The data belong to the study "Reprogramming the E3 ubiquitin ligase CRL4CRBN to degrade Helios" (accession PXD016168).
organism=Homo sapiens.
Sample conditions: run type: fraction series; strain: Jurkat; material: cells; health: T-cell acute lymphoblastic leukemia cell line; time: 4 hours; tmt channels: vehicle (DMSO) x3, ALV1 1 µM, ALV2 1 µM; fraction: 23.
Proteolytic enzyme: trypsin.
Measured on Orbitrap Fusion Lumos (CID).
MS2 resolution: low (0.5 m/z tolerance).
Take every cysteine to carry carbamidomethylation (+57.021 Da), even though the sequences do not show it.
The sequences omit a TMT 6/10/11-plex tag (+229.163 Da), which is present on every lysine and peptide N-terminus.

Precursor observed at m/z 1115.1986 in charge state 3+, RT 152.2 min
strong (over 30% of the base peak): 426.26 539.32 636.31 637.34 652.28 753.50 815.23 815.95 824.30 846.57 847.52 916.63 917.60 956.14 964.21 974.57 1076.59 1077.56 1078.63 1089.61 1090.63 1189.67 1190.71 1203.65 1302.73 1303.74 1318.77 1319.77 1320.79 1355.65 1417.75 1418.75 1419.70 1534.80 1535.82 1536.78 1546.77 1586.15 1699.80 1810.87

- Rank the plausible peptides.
  MSSTPIQDNVDQTYSEELCYTLINHR
Match confidence: confident, 99%

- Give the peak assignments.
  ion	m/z
b4+	636.31
b8+	1089.61
b10+ isotope	1303.74
b10+	1302.73
y8+	1076.59
b11+	1417.75
b6+	846.57
y7+	916.63
y6+	753.50
b8+ isotope	1090.63
y12+	1534.80
y3+	426.26
y10+ isotope	1319.77
y15++	964.21
y10+	1318.77
y9+	1189.67
b7+	974.57
b4+ isotope	637.34
y4+	539.32
b9+	1203.65
b13++	824.30

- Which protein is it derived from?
  Germinal center-associated signaling and motility protein (GCSAM, Q8N6F7), residues 67 to 92.

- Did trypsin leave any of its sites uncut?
  No, none.

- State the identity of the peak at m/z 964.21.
  Ion: y15++. m/z: 964.21. Corresponds to the last 15 residues (QTYSEELCYTLINHR), charge 2+.

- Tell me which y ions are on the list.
  y3, y4, y6, y7, y8, y9, y10, y12 and y15.